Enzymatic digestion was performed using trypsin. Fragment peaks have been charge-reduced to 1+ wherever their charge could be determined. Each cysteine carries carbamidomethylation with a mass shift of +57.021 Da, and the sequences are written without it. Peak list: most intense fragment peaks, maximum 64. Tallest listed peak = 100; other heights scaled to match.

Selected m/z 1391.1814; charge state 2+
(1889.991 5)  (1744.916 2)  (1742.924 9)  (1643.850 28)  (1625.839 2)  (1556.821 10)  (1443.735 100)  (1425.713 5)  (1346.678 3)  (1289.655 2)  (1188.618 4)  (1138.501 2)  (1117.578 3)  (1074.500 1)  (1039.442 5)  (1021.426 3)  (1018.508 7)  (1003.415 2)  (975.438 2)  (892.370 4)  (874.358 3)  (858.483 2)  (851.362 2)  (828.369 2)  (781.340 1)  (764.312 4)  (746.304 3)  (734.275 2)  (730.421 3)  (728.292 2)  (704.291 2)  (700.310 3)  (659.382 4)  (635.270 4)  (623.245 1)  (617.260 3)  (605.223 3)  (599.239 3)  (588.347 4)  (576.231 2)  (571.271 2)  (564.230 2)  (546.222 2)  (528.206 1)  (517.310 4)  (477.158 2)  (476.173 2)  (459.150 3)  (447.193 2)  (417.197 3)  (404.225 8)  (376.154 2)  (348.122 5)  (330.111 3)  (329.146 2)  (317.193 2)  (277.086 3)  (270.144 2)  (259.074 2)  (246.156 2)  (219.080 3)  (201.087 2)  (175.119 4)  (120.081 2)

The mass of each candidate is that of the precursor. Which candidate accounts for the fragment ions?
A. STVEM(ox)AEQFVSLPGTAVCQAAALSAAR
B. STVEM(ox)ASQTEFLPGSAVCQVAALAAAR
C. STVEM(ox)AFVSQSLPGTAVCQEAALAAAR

Answer: A

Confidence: 99%
Ions assigned:
  175.119 y1+
  246.156 y2+
  317.193 y3+
  404.225 y4+
  517.310 y5+
  588.347 y6+
  659.382 y7+
  730.421 y8+
  858.483 y9+
  1018.508 y10+
  1117.578 y11+
  1188.618 y12+
  1289.655 y13+
  1346.678 y14+
  1443.735 y15+
  1556.821 y16+
  1643.850 y17+
  1742.924 y18+
  1889.991 y19+
  417.197 b4+
  564.230 b5+
  635.270 b6+
  764.312 b7+
  892.370 b8+
  1039.442 b9+
  1138.501 b10+
  1425.713 y15-H2O+
  1625.839 y17-H2O+
  270.144 b3-H2O+
  546.222 b5-H2O+
  571.271 b6-CH4SO+
  617.260 b6-H2O+
  700.310 b7-CH4SO+
  746.304 b7-H2O+
  828.369 b8-CH4SO+
  874.358 b8-H2O+
  975.438 b9-CH4SO+
  1021.426 b9-H2O+
  201.087 internal AE
  219.080 internal M(ox)A
  259.074 internal EM(ox)-H2O
  277.086 internal EM(ox)
  329.146 internal AEQ
  330.111 internal EM(ox)A-H2O
  348.122 internal EM(ox)A
  376.154 internal VEM(ox)
  447.193 internal VEM(ox)A
  120.081 imm F